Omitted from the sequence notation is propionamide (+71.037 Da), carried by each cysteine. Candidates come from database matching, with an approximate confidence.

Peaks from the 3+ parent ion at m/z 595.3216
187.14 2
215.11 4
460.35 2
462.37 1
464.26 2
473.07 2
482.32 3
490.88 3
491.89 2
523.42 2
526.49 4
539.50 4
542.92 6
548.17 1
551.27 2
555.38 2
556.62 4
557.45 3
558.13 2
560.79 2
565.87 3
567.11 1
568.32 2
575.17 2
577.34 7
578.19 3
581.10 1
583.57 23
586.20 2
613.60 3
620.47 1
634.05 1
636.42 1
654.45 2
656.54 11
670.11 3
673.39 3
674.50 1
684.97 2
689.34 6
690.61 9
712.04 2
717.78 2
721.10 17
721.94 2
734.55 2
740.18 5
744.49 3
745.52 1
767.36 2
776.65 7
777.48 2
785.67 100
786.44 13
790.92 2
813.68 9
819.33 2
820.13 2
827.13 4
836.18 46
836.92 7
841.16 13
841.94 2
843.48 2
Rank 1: ITEEIFAHVAQEVLGK - 99%
PTMs: none | Error: -4.8 ppm | Neutral mass: 1782.943 Da
Identified fragments: y6 673.39, y7 744.49, y9++ 490.88, y10++ 526.49, y12++ 656.54, y13++ 721.10, y14++ 785.67, y15++ 836.18, b2 215.11, b13++ 734.55, b14++ 790.92, y6 iso1 674.50, y7 iso1 745.52

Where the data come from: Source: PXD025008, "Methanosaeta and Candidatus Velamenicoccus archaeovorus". Recorded for this sample: run type: fraction series; organism: Methanosaeta and Candidatus Velamenicoccus archaeovorus (enrichment culture); material: cells; medium: methanogenic medium with limonene as carbon source; extract: 10 000 S pellet (10kS cells); fraction: gel slice 02. The digestion used trypsin. Spectra were recorded on LTQ Orbitrap Velos using CID fragmentation. Fragment tolerance: 0.5 m/z.